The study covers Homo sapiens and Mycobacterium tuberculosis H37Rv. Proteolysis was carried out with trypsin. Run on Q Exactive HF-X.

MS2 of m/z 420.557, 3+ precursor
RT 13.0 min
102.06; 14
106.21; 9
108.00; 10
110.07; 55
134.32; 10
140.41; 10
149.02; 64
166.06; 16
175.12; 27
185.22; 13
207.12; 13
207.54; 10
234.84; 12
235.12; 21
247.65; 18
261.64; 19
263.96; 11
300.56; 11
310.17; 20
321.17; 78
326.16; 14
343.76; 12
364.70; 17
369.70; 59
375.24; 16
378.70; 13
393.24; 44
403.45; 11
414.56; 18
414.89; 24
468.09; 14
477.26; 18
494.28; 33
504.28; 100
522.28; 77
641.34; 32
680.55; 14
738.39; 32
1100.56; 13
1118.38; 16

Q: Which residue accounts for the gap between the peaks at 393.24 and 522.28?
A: The interval measures 129.04 and matches glutamate (E), residue mass 129.04.

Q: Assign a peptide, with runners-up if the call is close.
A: RVHEPHETVR
Match confidence: 0.99
Competing matches: nothing close

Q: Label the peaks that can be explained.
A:
175.12 y(1) +R
375.24 y(3) +TV
504.28 y(4) +E
641.34 y(5) +H
321.17 y(5)(2+)
738.39 y(6) +P
369.70 y(6)(2+)
393.24 b(3) +RVH
522.28 b(4) +E
261.64 b(4)(2+)
310.17 b(5)(2+) +P
378.70 b(6)(2+) +H
494.28 a(4)
414.56 parent-H2O(3+)
414.89 parent-NH3(3+)
207.12 PH-CO internal
235.12 PH internal
102.06 E immonium
110.07 H immonium